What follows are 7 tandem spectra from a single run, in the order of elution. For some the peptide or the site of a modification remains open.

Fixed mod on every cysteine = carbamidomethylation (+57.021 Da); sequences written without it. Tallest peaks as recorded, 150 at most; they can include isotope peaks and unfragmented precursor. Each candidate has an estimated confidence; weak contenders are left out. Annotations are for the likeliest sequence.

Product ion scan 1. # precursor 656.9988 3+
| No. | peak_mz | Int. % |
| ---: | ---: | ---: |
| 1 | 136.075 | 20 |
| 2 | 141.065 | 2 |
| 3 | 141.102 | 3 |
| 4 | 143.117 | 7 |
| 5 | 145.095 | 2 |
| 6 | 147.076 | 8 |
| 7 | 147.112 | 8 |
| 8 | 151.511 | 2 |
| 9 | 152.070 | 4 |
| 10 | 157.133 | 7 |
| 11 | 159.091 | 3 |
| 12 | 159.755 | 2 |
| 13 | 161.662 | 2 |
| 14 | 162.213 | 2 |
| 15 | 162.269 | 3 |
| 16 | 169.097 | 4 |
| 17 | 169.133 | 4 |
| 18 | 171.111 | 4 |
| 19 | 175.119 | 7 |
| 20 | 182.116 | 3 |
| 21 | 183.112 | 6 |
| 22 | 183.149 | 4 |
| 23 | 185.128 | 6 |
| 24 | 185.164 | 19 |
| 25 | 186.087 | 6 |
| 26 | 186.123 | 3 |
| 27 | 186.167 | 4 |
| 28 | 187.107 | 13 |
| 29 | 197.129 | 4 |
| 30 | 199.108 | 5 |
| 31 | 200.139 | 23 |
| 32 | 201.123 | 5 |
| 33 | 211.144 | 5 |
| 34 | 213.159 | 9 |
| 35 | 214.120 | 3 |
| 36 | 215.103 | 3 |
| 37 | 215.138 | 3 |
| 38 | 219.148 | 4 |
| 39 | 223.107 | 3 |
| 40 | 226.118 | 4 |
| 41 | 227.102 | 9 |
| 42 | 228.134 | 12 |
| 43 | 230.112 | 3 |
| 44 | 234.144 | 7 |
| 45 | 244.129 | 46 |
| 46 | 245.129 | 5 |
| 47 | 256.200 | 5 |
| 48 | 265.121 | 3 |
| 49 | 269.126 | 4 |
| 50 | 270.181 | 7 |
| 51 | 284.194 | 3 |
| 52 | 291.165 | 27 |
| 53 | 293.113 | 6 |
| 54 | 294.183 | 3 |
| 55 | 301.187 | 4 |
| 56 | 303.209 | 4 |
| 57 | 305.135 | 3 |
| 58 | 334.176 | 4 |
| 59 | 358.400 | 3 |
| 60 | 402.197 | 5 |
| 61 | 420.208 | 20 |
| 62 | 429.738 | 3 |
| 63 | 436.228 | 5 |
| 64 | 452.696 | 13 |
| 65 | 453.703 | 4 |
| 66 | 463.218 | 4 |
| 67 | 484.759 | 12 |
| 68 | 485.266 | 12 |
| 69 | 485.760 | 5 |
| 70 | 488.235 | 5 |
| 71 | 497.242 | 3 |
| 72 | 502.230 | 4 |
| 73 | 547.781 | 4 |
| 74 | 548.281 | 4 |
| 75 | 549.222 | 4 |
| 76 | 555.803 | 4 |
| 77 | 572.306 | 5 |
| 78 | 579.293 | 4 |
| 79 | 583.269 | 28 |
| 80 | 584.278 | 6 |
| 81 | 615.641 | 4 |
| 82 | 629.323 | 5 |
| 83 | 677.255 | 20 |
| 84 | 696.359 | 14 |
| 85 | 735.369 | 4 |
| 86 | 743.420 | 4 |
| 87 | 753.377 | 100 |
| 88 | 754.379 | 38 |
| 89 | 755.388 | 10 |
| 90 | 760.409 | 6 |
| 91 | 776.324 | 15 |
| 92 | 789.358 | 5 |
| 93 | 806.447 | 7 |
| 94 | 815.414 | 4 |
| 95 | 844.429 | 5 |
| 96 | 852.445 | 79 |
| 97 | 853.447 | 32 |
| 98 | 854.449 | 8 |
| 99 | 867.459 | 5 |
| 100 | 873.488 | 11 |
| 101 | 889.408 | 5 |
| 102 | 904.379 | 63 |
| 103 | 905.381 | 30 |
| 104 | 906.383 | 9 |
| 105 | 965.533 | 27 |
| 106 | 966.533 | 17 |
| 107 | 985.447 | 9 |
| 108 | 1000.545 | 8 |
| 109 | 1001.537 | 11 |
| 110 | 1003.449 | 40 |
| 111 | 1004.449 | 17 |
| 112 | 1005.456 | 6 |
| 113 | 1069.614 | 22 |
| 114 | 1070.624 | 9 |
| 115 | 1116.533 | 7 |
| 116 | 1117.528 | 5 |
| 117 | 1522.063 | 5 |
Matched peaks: 136.075 is Y immonium, 143.117 is GL-CO internal, 147.112 is y1, 171.111 is GL internal, 185.164 is VI-CO internal, 186.167 is VI-CO internal iso1, 187.107 is DV-CO internal, 200.139 is a2, 213.159 is VI internal, 215.103 is DV internal, 228.134 is b2, 234.144 is y2, 270.181 is IVG internal, 291.165 is y3, 293.113 is YE internal, 334.176 is GLY internal, 402.197 is y4-H2O, 420.208 is y4, 452.696 is b8^2+, 463.218 is GLYE internal, 502.230 is b9^2+, 572.306 is b5, 583.269 is y5, 629.323 is b6, 696.359 is y6, 735.369 is y7-H2O, 753.377 is y7, 754.379 is y7 iso1, 755.388 is y7 iso2, 789.358 is b7, 852.445 is y8, 853.447 is y8 iso1, 854.449 is y8 iso2, 904.379 is b8, 905.381 is b8 iso1, 906.383 is b8 iso2, 965.533 is y9, 966.533 is y9 iso1, 985.447 is b9-H2O, 1003.449 is b9, 1004.449 is b9 iso1, 1005.456 is b9 iso2, 1116.533 is b10, 1117.528 is b10 iso1
Candidate: NLKESGCDVIVGLYEGSK isolated at M+1
Estimated confidence: confident

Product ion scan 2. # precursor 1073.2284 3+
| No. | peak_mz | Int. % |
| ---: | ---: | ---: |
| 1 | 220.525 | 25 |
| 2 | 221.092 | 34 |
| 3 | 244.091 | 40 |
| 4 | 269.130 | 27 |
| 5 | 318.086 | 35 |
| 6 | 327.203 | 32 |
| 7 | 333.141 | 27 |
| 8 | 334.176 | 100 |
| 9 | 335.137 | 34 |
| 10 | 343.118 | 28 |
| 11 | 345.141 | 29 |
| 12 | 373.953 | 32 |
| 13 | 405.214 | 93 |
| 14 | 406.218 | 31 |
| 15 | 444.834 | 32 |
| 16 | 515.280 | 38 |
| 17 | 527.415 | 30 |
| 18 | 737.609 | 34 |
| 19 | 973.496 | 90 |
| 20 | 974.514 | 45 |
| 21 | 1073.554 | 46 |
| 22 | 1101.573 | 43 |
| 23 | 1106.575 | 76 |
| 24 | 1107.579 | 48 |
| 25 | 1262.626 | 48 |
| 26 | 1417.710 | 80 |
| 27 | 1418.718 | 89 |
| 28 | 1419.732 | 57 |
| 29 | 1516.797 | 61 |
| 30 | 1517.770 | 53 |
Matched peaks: 221.092 is b2, 334.176 is b3, 405.214 is b4, 406.218 is b4 iso1, 973.496 is y9, 1101.573 is b10, 1106.575 is y21^2+, 1417.710 is y13, 1418.718 is y13 iso1, 1419.732 is y13 iso2, 1516.797 is y14
Candidate: GYIAIEDNKPDAIN(deam)AIVGVCKGDDAVEVIR isolated at M+2
Estimated confidence: possible
Other possibilities: GYIAIEDNKPDAINAIVGVCKGDDAVEVIR isolated at M+3 [possible]
The 1 Da shift has two readings: isotope or deamidation.

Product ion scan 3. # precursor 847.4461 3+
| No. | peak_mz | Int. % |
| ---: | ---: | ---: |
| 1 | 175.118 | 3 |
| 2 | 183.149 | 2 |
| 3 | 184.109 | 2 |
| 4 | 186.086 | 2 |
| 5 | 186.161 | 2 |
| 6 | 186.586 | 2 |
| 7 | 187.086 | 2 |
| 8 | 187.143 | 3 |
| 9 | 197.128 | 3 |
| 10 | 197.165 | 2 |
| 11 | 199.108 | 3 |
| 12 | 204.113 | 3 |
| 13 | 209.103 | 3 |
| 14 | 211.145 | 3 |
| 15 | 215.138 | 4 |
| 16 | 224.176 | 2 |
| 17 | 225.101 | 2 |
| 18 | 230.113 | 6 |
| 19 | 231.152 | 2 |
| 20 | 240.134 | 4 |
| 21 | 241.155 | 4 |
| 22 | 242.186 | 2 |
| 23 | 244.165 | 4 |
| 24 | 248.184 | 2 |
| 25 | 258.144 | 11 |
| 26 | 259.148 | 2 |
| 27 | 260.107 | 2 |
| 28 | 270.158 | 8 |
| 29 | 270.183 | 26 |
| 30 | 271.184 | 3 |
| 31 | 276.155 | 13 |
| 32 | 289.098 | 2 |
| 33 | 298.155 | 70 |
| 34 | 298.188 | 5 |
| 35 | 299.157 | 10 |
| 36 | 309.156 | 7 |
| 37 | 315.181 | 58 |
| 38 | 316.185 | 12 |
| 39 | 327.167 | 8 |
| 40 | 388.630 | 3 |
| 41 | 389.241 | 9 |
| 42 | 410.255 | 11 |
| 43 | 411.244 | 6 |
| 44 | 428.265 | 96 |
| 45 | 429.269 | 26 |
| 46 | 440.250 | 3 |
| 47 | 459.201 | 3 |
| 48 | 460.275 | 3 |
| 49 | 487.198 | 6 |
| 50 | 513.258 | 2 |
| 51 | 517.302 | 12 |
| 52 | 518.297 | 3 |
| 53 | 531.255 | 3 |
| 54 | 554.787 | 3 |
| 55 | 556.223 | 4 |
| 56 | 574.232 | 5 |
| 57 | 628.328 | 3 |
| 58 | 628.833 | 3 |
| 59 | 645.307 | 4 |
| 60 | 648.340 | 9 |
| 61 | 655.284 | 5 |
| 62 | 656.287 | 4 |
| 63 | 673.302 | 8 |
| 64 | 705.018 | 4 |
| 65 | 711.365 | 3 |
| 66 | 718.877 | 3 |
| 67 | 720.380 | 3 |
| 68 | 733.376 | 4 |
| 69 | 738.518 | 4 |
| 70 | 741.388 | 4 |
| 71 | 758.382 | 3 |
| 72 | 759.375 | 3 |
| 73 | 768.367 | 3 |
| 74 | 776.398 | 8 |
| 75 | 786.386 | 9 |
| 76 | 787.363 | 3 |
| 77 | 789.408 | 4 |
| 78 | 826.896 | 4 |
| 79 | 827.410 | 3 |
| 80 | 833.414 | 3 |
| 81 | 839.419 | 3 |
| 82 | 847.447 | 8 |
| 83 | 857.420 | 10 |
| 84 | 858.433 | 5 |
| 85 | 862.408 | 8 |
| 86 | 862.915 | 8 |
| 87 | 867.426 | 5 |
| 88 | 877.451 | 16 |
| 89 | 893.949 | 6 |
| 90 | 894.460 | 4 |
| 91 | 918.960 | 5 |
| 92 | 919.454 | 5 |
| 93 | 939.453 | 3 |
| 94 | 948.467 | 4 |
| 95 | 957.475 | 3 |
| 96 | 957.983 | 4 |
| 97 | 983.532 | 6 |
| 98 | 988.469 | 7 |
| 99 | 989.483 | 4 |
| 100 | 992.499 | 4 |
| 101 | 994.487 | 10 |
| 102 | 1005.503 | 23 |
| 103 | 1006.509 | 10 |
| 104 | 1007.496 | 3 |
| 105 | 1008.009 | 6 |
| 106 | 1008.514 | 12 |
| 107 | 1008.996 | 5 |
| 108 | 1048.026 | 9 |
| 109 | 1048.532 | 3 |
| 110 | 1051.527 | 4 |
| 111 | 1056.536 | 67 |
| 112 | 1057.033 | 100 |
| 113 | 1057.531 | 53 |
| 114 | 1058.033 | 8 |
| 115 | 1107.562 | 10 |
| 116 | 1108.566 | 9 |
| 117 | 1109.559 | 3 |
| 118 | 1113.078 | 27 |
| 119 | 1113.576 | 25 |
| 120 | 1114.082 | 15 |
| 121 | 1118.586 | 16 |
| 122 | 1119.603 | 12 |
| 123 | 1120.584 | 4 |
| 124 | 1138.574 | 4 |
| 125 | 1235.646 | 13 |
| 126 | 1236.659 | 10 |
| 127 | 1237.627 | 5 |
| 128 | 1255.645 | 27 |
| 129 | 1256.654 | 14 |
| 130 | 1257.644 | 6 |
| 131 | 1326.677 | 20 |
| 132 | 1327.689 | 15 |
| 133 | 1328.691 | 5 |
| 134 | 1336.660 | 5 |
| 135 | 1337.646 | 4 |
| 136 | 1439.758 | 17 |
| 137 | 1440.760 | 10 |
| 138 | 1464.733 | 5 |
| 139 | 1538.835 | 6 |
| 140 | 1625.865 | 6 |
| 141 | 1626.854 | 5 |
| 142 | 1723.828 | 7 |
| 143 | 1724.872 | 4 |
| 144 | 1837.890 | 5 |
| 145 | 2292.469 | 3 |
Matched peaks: 183.149 is IP-CO internal, 199.108 is PT internal, 209.103 is AH internal, 211.145 is IP internal, 230.113 is TQ internal, 242.186 is KI internal, 258.144 is y2-H2O, 259.148 is y2-H2O iso1, 260.107 is QM internal, 276.155 is y2, 289.098 is QC internal, 298.155 is b2-NH3, 299.157 is b2-NH3 iso1, 309.156 is PTQ-H2O internal, 315.181 is b2, 316.185 is b2 iso1, 327.167 is PTQ internal, 389.241 is y3, 410.255 is b3-H2O, 411.244 is b3-NH3, 428.265 is b3, 429.269 is b3 iso1, 440.250 is IPTQ internal, 460.275 is y4, 487.198 is PTQC internal, 517.302 is y5, 574.232 is PTQCS internal, 628.328 is y11^2+, 628.833 is y11^2+ iso1, 648.340 is y6, 673.302 is PTQCSV internal, 711.365 is b12^2+, 720.380 is y13^2+, 758.382 is y7-H2O, 759.375 is y7-NH3, 776.398 is y7, 877.451 is y8, 948.467 is y17-H2O^2+, 957.475 is y17^2+, 957.983 is y17^2+ iso1, 988.469 is y9-NH3, 1005.503 is y9, 1006.509 is y9 iso1, 1008.009 is y18^2+, 1008.514 is y18^2+ iso1, 1048.026 is y19-NH3^2+, 1048.532 is y19-NH3^2+ iso1, 1056.536 is y19^2+, 1057.033 is y19^2+ iso1, 1057.531 is y19^2+ iso2, 1058.033 is y19^2+ iso3, 1113.078 is y20^2+, 1113.576 is y20^2+ iso1, 1114.082 is y20^2+ iso2, 1118.586 is y10, 1237.627 is y11-H2O, 1255.645 is y11, 1256.654 is y11 iso1, 1326.677 is y12, 1327.689 is y12 iso1, 1328.691 is y12 iso2, 1439.758 is y13, 1440.760 is y13 iso1, 1538.835 is y14, 1625.865 is y15
Candidate: WKIPTQCSVLAHIQTQMGAIEK isolated at M+1
Estimated confidence: confident

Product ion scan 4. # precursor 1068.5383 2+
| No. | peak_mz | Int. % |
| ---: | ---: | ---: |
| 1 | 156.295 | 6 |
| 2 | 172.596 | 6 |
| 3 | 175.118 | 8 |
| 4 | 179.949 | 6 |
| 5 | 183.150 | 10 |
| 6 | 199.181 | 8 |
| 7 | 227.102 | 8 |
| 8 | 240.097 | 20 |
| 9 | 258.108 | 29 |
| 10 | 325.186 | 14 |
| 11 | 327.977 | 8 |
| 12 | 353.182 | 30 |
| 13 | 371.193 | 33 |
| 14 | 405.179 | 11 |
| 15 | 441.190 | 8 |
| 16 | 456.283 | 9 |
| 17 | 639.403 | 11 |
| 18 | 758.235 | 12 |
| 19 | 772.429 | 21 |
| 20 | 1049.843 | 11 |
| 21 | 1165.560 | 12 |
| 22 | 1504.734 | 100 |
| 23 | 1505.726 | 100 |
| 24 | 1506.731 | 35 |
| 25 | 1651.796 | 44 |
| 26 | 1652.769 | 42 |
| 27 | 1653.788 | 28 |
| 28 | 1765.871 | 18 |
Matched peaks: 175.118 is y1, 227.102 is PE internal, 240.097 is b2-H2O, 258.108 is b2, 353.182 is b3-H2O, 371.193 is b3, 772.429 is y6, 1165.560 is y9, 1504.734 is y12, 1505.726 is y12 iso1, 1506.731 is y12 iso2, 1651.796 is y13
Candidate: EQLIFPEIDYDQVEQIR isolated at M+1
Estimated confidence: probable

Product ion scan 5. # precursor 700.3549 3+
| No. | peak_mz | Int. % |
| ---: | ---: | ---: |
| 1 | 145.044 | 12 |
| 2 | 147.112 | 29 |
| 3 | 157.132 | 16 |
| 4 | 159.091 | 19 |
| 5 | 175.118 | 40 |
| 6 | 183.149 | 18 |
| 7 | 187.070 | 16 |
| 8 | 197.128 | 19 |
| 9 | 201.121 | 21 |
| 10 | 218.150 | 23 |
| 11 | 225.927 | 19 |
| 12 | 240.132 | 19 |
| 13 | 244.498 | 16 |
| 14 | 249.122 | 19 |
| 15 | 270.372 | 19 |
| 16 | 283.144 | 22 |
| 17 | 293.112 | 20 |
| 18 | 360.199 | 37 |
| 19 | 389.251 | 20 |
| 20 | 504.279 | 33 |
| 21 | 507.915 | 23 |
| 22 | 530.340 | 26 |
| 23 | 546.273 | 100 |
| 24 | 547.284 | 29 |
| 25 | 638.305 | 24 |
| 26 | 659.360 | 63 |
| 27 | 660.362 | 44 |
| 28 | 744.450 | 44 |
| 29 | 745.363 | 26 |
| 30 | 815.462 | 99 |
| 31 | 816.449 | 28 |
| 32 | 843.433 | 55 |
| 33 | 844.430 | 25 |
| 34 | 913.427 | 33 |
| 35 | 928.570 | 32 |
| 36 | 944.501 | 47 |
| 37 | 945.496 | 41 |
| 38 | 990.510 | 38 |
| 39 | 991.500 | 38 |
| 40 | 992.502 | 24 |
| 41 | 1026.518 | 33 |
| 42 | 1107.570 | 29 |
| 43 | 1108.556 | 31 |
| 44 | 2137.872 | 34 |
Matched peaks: 159.091 is W immonium, 175.118 is y1, 187.070 is EG internal, 293.112 is YE internal, 360.199 is y3, 546.273 is y4, 659.360 is y5, 660.362 is y5 iso1, 815.462 is y7, 843.433 is b8, 844.430 is b8 iso1, 944.501 is y8, 945.496 is y8 iso1, 990.510 is b9, 1107.570 is y9
Candidate: TTHFSGLVFYEGVLWGQR isolated at M+2
Estimated confidence: probable

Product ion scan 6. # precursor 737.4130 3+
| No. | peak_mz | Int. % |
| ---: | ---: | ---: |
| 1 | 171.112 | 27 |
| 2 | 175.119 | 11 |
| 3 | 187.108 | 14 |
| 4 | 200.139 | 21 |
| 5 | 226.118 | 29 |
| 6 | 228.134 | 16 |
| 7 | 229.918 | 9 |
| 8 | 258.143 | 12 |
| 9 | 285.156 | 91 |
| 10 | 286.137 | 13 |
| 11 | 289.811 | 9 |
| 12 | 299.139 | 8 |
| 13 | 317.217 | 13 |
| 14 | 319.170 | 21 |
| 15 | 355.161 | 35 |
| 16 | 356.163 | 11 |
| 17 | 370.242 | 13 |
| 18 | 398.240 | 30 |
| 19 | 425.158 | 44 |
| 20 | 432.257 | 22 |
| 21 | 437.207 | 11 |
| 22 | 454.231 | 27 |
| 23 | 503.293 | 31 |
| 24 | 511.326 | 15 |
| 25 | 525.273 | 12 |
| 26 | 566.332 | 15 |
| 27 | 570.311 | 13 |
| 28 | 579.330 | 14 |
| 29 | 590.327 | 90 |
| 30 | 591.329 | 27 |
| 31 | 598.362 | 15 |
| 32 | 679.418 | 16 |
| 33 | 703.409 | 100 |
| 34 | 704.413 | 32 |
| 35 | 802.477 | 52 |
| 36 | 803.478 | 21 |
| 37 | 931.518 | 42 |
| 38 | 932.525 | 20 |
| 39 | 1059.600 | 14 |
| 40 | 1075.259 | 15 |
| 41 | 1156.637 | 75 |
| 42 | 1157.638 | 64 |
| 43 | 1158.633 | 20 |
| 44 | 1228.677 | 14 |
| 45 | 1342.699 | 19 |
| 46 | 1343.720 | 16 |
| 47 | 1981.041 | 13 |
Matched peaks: 171.112 is b2, 175.119 is y1, 187.108 is SV internal, 200.139 is IN-CO internal, 226.118 is PQ internal, 228.134 is IN internal, 258.143 is SVA internal, 285.156 is b3, 286.137 is AVD internal, 319.170 is y3, 355.161 is PQE internal, 356.163 is PQE internal iso1, 370.242 is a4, 398.240 is b4, 432.257 is y4, 454.231 is PQEV internal, 503.293 is y5, 511.326 is b5, 570.311 is y11-NH3^2+, 590.327 is y6, 591.329 is y6 iso1, 598.362 is b6, 679.418 is b7-H2O, 703.409 is y7, 704.413 is y7 iso1, 802.477 is y8, 803.478 is y8 iso1, 931.518 is y9, 932.525 is y9 iso1, 1156.637 is y11, 1157.638 is y11 iso1, 1158.633 is y11 iso2, 1342.699 is y13
Candidate: GINIISVAVDAPQEVISALSGR isolated at M+1
Estimated confidence: confident

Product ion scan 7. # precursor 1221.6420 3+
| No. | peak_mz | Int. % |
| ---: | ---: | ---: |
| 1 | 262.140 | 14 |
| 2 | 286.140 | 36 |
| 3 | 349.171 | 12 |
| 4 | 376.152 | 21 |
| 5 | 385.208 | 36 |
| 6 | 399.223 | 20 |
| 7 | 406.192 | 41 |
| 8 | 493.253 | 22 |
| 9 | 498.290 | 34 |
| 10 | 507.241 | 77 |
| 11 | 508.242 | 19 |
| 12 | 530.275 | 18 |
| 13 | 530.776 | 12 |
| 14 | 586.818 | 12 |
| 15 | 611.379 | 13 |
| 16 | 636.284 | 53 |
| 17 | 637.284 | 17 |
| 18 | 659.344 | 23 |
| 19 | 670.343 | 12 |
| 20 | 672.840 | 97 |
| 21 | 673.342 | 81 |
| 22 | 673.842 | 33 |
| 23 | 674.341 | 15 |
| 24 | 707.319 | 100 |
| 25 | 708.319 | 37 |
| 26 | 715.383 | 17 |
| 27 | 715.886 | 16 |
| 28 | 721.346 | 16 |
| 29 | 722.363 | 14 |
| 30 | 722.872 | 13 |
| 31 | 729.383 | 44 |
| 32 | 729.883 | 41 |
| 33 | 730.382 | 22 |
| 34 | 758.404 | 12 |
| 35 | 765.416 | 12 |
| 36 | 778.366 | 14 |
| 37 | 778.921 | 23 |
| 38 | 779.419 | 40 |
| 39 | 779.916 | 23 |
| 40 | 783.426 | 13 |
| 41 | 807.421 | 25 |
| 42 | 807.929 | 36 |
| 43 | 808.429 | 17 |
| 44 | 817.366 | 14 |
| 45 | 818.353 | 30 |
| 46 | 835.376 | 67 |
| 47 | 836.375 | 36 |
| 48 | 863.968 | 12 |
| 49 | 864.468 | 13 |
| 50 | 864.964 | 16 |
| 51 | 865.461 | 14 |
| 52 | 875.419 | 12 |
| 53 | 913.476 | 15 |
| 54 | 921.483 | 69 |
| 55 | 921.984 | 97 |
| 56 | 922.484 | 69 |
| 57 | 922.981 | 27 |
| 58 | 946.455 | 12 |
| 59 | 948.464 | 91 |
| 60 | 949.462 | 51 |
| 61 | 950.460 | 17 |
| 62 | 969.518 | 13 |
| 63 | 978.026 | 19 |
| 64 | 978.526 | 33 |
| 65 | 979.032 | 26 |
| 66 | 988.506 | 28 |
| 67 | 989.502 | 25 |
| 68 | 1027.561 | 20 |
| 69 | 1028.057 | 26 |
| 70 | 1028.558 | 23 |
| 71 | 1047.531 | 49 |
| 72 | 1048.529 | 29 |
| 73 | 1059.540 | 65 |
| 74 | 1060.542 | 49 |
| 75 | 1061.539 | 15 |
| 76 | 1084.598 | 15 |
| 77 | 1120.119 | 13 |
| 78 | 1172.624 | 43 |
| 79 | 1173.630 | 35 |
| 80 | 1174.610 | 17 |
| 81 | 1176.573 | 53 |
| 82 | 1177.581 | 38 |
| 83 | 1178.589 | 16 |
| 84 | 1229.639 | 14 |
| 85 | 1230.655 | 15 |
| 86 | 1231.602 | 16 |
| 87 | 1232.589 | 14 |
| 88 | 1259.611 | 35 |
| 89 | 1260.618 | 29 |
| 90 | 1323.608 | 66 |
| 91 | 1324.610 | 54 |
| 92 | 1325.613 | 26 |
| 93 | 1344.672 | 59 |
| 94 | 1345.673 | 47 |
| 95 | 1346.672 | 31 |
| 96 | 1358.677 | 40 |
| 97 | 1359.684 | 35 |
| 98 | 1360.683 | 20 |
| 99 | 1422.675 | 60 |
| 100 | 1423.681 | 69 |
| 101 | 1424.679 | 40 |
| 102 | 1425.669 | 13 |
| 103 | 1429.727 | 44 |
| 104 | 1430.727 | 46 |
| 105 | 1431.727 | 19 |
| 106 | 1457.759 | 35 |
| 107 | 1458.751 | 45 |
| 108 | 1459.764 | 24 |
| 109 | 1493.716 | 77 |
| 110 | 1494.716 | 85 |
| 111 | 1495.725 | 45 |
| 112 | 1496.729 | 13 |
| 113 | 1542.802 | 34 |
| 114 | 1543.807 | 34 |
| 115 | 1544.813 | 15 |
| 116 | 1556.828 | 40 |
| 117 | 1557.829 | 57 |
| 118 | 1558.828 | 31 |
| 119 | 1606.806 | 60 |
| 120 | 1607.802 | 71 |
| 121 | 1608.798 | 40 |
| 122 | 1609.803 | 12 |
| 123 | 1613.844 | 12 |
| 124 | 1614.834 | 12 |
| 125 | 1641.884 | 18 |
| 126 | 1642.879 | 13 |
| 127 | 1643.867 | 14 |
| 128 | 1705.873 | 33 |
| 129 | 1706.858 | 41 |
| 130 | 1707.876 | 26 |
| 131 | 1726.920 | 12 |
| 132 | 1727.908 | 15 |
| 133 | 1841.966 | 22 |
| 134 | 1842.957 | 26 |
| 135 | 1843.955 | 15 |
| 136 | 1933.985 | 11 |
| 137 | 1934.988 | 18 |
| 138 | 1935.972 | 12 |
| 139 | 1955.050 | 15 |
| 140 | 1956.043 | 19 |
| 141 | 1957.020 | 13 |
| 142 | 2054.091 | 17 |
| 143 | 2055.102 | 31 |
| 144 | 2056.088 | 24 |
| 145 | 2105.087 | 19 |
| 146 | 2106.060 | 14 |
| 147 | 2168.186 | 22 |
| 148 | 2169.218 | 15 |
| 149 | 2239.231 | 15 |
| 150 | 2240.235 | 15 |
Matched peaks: 262.140 is y2, 286.140 is LGD internal, 349.171 is y3, 376.152 is VM(ox)E internal, 385.208 is GDLV internal, 399.223 is LGDL internal, 406.192 is y4, 493.253 is b5, 507.241 is y5, 508.242 is y5 iso1, 530.275 is b11^2+, 530.776 is b11^2+ iso1, 586.818 is b12^2+, 636.284 is y6, 637.284 is y6 iso1, 672.840 is b14^2+, 673.342 is b14^2+ iso1, 673.842 is b14^2+ iso2, 674.341 is b14^2+ iso3, 707.319 is y7, 708.319 is y7 iso1, 721.346 is b7, 729.383 is b15^2+, 729.883 is b15^2+ iso1, 730.382 is b15^2+ iso2, 778.366 is b8, 778.921 is b16^2+, 779.419 is b16^2+ iso1, 779.916 is b16^2+ iso2, 807.421 is b17^2+, 807.929 is b17^2+ iso1, 808.429 is b17^2+ iso2, 817.366 is y8-H2O, 818.353 is y8-NH3, 835.376 is y8, 836.375 is y8 iso1, 863.968 is b18^2+, 864.468 is b18^2+ iso1, 864.964 is b18^2+ iso2, 865.461 is b18^2+ iso3, 875.419 is b9, 921.483 is b19^2+, 921.984 is b19^2+ iso1, 922.484 is b19^2+ iso2, 922.981 is b19^2+ iso3, 948.464 is y9, 949.462 is y9 iso1, 950.460 is y9 iso2, 969.518 is b20-NH3^2+, 978.026 is b20^2+, 978.526 is b20^2+ iso1, 979.032 is b20^2+ iso2, 988.506 is b10, 989.502 is b10 iso1, 1027.561 is b21^2+, 1028.057 is b21^2+ iso1, 1028.558 is b21^2+ iso2, 1047.531 is y10, 1048.529 is y10 iso1, 1059.540 is b11, 1060.542 is b11 iso1, 1061.539 is b11 iso2, 1172.624 is b12, 1173.630 is b12 iso1, 1176.573 is y11, 1177.581 is y11 iso1, 1178.589 is y11 iso2, 1229.639 is b13, 1259.611 is y12-CH4SO, 1260.618 is y12-CH4SO iso1, 1323.608 is y12, 1324.610 is y12 iso1, 1325.613 is y12 iso2, 1344.672 is b14, 1345.673 is b14 iso1, 1346.672 is b14 iso2, 1358.677 is y13-CH4SO, 1359.684 is y13-CH4SO iso1, 1360.683 is y13-CH4SO iso2, 1422.675 is y13, 1423.681 is y13 iso1, 1424.679 is y13 iso2, 1457.759 is b15, 1458.751 is b15 iso1, 1459.764 is b15 iso2, 1493.716 is y14, 1494.716 is y14 iso1, 1495.725 is y14 iso2, 1496.729 is y14 iso3, 1542.802 is y15-CH4SO, 1543.807 is y15-CH4SO iso1, 1544.813 is y15-CH4SO iso2, 1556.828 is b16, 1557.829 is b16 iso1, 1558.828 is b16 iso2, 1606.806 is y15, 1607.802 is y15 iso1, 1608.798 is y15 iso2, 1609.803 is y15 iso3, 1613.844 is b17, 1614.834 is b17 iso1, 1643.867 is y32-H2O^2+, 1705.873 is y16, 1726.920 is b18, 1841.966 is b19, 1842.957 is b19 iso1, 1843.955 is b19 iso2, 1933.985 is y18, 1934.988 is y18 iso1, 1955.050 is b20, 1956.043 is b20 iso1, 2054.091 is b21, 2055.102 is b21 iso1
Candidate: LGANHPMGPLALGDLVGLDIVLAVM(ox)EVLQAETGSDK isolated at M+3
Estimated confidence: confident

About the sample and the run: Organisms in this study: Anaerostipes caccae and Pseudoramibacter alactolyticus. Proteomics of the chain-elongating bacteria Pseudoramibacter alactolyticus and Anaerostipes caccae grown on lactate with added acetate. For P. alactolyticus, the effect of leaving out acetate on the soluble proteome was also tested by comparing cultures grown on lactate with and without acetate. The peptides come from proteins digested with trypsin. These are HCD spectra acquired on Q Exactive.